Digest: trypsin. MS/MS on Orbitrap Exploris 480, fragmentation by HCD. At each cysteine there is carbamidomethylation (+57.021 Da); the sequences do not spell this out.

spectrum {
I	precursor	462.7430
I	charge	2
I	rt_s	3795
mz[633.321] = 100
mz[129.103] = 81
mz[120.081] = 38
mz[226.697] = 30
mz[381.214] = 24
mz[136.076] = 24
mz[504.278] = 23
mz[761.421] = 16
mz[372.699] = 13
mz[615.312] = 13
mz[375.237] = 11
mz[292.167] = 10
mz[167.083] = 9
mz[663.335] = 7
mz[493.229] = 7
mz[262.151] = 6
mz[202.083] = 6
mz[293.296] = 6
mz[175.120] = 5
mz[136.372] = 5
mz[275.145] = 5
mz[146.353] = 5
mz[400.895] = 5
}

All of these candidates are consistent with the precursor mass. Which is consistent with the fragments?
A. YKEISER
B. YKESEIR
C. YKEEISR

C
b and y ions matched: 6 for A, 6 for B and 9 for C.

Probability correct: 0.99
Fragment annotation: imm Y = 136.076; y1 = 175.120; y2 = 262.151; b2 = 292.167; y6-NH3++ = 372.699; y3 = 375.237; y6++ = 381.214; y4 = 504.278; y5-H2O = 615.312; y5 = 633.321; b5 = 663.335; y6 = 761.421